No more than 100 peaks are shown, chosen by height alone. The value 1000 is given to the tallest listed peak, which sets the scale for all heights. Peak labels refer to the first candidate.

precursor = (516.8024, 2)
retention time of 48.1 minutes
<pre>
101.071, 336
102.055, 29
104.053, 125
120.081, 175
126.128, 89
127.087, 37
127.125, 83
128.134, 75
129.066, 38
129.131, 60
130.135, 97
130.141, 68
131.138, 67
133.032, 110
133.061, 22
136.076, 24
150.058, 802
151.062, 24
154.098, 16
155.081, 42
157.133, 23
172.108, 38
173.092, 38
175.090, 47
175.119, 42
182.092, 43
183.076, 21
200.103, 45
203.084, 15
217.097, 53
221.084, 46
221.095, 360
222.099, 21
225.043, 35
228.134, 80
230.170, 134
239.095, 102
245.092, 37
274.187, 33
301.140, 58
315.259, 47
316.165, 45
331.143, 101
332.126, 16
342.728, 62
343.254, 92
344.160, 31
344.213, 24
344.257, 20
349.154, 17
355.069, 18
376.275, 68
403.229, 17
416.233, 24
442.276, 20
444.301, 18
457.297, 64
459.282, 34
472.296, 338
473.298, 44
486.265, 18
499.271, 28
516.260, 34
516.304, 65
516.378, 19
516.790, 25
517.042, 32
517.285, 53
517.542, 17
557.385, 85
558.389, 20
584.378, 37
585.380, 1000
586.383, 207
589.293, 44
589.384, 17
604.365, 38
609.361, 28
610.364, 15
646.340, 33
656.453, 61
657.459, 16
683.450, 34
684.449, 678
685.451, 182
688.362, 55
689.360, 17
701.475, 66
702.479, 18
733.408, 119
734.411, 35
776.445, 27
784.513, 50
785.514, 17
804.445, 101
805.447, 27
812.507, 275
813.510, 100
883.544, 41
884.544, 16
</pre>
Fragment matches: 150.058 (y1 +M) | 221.095 (y2 +A) | 349.154 (y3 +Q) | 343.254 (b1 +(+229.16)-I) | 472.296 (b2 +E) | 585.380 (b3 +L) | 684.449 (b4 +V) | 812.507 (b5 +Q) | 883.544 (b6 +A) | 203.084 (y2-H2O) | 331.143 (y3-H2O) | 332.126 (y3-NH3) | 315.259 (a1) | 444.301 (a2) | 557.385 (a3) | 656.453 (a4) | 784.513 (a5) | 172.108 (internal QA-CO) | 200.103 (internal QA) | 228.134 (internal VQ) | 101.071 (imm. Q) | 102.055 (imm. E) | 104.053 (imm. M) | 230.170 (whole tag) | 126.128 (tag reporter) | 127.125 (tag reporter) | 128.134 (tag reporter) | 129.131 (tag reporter) | 130.135 (tag reporter) | 130.141 (tag reporter) | 131.138 (tag reporter) | 151.062 (y1 isotope) | 222.099 (y2 isotope) | 344.257 (b1 isotope) | 473.298 (b2 isotope) | 558.389 (a3 isotope) | 586.383 (b3 isotope) | 657.459 (a4 isotope) | 685.451 (b4 isotope) | 785.514 (a5 isotope) | 813.510 (b5 isotope) | 884.544 (b6 isotope)
Possible identities:
* (+229.16)-IELVQAM - 0.99
Mods: a TMT 6/10/11-plex tag on the N-terminus | Chemical formula: C43[13C]4H82N9[15N]O13S | Monoisotopic mass: 1031.5888 Da | Precursor error: +1.4 ppm | Intensity explained: 71% | Specificity: one end was not made by the enzyme

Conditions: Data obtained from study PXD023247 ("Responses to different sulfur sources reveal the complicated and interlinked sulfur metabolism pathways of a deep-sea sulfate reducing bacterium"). The specimen is from Oceanidesulfovibrio marinus. The sample: run type: fraction series; strain: CS1; material: cells. Digestion of the proteins employed trypsin. Instrument and fragmentation method: Q Exactive Plus, HCD.